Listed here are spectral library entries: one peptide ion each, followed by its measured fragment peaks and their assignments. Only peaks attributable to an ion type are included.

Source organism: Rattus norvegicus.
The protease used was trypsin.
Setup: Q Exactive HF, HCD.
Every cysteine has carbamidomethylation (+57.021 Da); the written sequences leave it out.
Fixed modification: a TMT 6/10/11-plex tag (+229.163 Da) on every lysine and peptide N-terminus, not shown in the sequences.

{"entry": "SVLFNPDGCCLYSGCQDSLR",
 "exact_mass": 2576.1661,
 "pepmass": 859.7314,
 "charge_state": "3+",
 "ms2": [[120.081, 22, "imm(F)"], [133.043, 19, "imm(C(cam))"], [136.076, 17, "imm(Y)"], [175.119, 47, "y1"], [230.170, 38, "cleaved tag"], [270.108, 11, "internal PDG"], [327.131, 36, "internal NPD"], [375.235, 17, "y3"], [416.273, 11, "b2"], [529.357, 27, "b3"], [618.321, 11, "y5"], [676.433, 20, "b4"], [778.359, 9, "y6"], [790.467, 100, "b5"], [835.373, 30, "y7"], [922.407, 60, "y8"], [1002.543, 14, "b7"], [1059.573, 10, "b8"], [1085.469, 53, "y9"], [1198.557, 15, "y10"], [1358.597, 9, "y11"]]}
Match confidence: near certain

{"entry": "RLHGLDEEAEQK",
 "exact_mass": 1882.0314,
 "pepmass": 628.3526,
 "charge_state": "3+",
 "ms2": [[110.072, 49, "imm(H)"], [230.171, 79, "cleaved tag"], [376.276, 100, "y1"], [461.279, 59, "b6^2+"], [504.338, 23, "y2"], [525.802, 12, "b7^2+"], [590.322, 35, "b8^2+"], [622.352, 37, "precursor-H2O^3+"], [625.838, 17, "b9^2+"], [633.382, 25, "y3"], [690.359, 22, "b10^2+"], [833.461, 15, "y5"], [962.501, 17, "y6"]]}
Match confidence: near certain

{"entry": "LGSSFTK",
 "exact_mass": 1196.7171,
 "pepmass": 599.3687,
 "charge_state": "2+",
 "ms2": [[120.081, 4, "imm(F)"], [230.171, 100, "cleaved tag"], [315.261, 19, "a1"], [343.255, 23, "b1"], [376.278, 26, "y1"], [400.276, 8, "b2"], [477.325, 9, "y2"], [487.309, 9, "b3"], [590.362, 7, "precursor-H2O^2+"], [624.388, 7, "y3"], [711.426, 6, "y4"], [721.417, 9, "b5"], [798.458, 8, "y5"], [822.462, 6, "b6"], [855.478, 37, "y6"]]}
Match confidence: near certain